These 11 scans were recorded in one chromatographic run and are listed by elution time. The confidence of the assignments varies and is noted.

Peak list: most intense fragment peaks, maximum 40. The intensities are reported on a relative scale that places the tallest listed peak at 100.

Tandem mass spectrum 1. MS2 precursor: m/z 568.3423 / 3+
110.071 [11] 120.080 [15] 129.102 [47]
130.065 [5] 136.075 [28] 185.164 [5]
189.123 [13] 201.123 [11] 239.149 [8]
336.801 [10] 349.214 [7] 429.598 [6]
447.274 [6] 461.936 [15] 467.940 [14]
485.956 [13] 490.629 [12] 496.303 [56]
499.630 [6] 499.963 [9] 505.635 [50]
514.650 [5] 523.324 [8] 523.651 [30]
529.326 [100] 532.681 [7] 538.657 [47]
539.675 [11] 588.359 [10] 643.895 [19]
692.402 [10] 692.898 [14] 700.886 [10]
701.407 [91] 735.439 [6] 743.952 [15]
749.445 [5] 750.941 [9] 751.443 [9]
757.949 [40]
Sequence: VRVWRYLKGKDLVA
Match confidence: 90%
Taxon: Homo sapiens
Neutral mass: 1702.005 Da
Marked peaks: 189.123 y_2, 349.214 b_5++, 643.895 b_10++, 701.407 b_11++, 757.949 b_12++, 239.149 b_2-NH3, 120.080 b_2-NH3++, 692.402 b_11-H2O++, 692.898 b_11-NH3++, 136.075 imm(Y)

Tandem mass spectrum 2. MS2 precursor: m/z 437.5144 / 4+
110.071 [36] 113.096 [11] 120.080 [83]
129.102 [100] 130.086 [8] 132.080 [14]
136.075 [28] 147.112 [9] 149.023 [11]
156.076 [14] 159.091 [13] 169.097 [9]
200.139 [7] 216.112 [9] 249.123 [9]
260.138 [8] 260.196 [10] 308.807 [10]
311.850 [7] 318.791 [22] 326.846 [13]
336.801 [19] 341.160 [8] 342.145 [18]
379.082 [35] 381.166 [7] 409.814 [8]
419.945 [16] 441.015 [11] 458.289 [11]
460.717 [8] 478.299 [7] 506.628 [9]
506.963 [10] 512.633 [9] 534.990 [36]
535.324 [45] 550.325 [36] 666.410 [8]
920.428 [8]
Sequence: no reliable match
Neutral mass: 1746.028 Da

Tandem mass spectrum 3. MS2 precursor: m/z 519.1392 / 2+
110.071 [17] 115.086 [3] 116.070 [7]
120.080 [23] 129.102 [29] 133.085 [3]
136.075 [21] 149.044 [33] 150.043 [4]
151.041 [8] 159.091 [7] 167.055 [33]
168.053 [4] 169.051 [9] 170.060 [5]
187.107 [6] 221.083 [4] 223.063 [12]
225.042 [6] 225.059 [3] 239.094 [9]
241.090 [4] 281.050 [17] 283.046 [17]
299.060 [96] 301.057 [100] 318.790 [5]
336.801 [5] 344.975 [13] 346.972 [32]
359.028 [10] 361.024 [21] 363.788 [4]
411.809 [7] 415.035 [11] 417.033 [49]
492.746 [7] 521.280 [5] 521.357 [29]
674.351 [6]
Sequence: not identified
Neutral mass: 1036.264 Da

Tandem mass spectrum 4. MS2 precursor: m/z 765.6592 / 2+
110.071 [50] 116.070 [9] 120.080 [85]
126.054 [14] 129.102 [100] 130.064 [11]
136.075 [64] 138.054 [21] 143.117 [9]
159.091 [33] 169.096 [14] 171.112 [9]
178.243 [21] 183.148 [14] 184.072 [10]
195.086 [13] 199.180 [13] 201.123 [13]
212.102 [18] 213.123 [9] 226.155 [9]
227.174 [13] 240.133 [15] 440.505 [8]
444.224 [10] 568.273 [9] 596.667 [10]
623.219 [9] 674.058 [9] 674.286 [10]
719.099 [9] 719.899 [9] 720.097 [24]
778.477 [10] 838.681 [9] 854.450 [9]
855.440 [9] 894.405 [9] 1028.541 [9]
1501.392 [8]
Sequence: not identified
Neutral mass: 1529.304 Da

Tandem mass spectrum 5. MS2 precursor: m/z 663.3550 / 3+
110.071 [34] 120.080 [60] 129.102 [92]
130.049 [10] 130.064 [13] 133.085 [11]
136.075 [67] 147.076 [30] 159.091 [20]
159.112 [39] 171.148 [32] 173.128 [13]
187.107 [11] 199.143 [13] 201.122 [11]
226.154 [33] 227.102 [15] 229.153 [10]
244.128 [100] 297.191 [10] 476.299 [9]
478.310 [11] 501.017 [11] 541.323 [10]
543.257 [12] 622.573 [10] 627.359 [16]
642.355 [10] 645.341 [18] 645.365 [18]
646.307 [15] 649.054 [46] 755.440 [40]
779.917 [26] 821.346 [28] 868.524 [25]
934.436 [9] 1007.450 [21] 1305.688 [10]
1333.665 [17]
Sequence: SVPKAMDYDLLLRLEPQ
Match confidence: 90%
Taxon: Homo sapiens
Neutral mass: 1987.043 Da
Marked peaks: 147.076 y_1, 244.128 y_2, 642.355 y_5, 755.440 y_6, 868.524 y_7, 187.107 b_2, 1007.450 b_9, 130.049 y_1-NH3, 227.102 y_2-NH3, 159.112 a_2, 297.191 internal PKA, 543.257 internal PKAMD, 136.075 imm(Y)

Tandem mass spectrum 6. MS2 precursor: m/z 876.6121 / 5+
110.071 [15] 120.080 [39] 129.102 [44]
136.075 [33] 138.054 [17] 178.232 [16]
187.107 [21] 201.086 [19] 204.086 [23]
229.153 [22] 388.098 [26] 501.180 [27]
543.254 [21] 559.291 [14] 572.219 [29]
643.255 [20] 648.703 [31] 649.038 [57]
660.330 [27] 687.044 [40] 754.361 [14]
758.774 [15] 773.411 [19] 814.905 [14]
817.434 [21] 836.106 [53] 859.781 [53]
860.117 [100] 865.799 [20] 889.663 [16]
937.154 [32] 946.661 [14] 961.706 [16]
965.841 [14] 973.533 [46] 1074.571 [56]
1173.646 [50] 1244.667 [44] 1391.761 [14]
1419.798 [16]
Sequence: unknown
Neutral mass: 4378.024 Da

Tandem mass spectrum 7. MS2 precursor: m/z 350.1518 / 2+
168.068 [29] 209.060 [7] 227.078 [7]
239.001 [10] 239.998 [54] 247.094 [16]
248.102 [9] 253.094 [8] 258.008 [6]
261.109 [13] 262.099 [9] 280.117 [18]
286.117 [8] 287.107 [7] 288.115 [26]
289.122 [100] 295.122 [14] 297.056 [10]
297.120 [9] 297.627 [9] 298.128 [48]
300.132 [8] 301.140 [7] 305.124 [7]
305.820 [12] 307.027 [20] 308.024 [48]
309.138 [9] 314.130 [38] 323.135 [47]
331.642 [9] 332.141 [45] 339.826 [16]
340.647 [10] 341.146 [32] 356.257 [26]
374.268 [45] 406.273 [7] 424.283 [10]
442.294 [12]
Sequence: no reliable match
Neutral mass: 698.289 Da

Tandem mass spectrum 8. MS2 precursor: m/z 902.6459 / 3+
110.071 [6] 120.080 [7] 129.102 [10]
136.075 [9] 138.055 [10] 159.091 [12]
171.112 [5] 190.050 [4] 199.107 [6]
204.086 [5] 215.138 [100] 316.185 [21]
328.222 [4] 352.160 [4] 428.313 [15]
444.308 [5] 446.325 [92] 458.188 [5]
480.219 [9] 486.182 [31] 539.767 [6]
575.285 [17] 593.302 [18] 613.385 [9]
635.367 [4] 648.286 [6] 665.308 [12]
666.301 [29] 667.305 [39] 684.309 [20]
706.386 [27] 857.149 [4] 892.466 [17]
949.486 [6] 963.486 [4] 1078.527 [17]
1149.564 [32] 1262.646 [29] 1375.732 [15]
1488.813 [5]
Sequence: unassigned
Neutral mass: 2704.916 Da

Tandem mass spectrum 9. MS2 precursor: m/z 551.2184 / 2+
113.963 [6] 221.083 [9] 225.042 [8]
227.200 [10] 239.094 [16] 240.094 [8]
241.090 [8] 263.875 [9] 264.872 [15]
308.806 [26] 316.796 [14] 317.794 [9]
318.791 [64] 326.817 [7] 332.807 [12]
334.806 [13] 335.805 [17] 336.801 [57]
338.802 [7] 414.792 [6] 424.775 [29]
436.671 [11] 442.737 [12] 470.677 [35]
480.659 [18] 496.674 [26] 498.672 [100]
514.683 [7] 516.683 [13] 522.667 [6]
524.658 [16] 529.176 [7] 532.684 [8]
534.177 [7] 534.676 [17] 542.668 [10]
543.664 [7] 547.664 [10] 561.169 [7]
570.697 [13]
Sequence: no reliable match
Neutral mass: 1100.422 Da

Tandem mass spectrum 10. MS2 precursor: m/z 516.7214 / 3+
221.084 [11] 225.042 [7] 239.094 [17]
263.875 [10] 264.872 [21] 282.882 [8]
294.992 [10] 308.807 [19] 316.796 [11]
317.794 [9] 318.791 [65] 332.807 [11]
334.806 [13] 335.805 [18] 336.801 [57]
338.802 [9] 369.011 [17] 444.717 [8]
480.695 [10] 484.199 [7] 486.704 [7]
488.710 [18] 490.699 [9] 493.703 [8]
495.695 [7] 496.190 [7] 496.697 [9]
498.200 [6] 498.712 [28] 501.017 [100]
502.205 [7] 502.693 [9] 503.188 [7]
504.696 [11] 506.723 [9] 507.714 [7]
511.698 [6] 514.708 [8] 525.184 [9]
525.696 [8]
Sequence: no peptide assigned
Neutral mass: 1547.142 Da

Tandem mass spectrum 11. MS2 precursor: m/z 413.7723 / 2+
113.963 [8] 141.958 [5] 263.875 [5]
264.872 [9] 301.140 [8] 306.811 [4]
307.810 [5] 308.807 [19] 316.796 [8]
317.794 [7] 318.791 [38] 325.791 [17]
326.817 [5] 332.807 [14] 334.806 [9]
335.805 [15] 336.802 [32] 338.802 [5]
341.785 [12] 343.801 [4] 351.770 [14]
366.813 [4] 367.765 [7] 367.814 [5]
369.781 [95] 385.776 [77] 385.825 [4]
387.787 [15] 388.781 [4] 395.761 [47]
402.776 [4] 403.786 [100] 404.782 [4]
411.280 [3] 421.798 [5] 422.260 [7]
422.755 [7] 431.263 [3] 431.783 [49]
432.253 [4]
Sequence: not identified
Neutral mass: 825.530 Da

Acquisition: Derived from Homo sapiens. The sample: material: tumor tissue; clinical group: clear cell renal cell carcinoma; extract: HLA class II peptides (Tü39 and L243 immunoprecipitation). Measurement was carried out with no protease digestion. These are HCD spectra acquired on LTQ Orbitrap.